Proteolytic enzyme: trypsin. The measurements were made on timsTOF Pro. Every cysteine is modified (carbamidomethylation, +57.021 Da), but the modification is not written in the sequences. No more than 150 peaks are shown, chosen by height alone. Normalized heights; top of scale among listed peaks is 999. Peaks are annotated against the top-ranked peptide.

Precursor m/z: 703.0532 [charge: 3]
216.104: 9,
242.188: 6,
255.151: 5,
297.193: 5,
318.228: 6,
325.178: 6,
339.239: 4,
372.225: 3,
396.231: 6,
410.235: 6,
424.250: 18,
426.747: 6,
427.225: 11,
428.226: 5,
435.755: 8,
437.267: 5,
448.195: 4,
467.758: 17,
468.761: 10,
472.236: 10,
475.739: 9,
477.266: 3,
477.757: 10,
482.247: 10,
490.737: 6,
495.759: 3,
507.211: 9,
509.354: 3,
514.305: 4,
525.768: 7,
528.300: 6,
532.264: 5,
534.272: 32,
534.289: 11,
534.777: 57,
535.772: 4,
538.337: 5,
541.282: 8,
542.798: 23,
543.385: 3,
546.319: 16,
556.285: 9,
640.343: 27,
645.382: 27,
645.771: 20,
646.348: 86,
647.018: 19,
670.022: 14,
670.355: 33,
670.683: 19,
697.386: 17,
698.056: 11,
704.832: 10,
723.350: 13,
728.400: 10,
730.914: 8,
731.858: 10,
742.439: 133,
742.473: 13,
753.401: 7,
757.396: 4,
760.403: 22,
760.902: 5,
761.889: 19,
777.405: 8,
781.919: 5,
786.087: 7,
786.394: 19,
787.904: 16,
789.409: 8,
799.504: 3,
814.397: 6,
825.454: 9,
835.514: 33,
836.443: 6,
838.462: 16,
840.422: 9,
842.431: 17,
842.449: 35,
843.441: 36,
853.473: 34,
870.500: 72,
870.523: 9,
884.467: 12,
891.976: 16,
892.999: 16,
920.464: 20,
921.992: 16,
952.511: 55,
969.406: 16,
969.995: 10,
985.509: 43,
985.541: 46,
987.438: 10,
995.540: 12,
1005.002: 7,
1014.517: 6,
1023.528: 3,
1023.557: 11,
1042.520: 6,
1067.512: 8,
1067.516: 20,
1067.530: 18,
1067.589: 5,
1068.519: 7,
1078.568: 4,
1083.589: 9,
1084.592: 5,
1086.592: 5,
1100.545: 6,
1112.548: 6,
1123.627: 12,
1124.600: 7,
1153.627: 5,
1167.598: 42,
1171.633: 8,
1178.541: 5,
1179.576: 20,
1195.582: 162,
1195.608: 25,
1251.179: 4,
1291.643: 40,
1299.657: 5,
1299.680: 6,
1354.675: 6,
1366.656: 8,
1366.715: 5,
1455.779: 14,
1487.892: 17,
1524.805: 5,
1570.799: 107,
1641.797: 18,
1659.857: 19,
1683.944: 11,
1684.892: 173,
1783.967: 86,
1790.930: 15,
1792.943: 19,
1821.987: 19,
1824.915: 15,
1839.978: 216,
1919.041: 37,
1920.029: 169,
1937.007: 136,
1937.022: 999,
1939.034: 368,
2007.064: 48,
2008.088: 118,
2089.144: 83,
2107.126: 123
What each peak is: 546.319: y5, 645.382: y6, 742.439: y7, 870.500: y8, 435.755: y8++, 985.541: y9, 542.798: y10++, 1171.633: y11, 1299.680: y12, 1455.779: y13, 728.400: y13++, 1570.799: y14, 842.449: y15++, 891.976: y16++, 1839.978: y17, 1937.022: y18, 646.348: y18+++, 2008.088: y19, 670.022: y19+++, 325.178: b4, 424.250: b5, 1023.557: b10, 1790.930: b17, 528.300: y5-H2O, 853.473: y8-NH3, 426.747: y8-H2O++, 534.289: y10-NH3++, 1153.627: y11-H2O, 777.405: y14-NH3++, 1821.987: y17-H2O, 1919.041: y18-H2O, 1920.029: y18-NH3, 995.540: y19-H2O++, 836.443: b16-H2O++, 697.386: parent-NH3+++, 2107.126: parent, 670.355: y19+++ isotope
First choice: VAPGVIDRQSVDQPVQTGLK, 99%
Precursor error: -2.6 ppm
Intensity explained: 51%
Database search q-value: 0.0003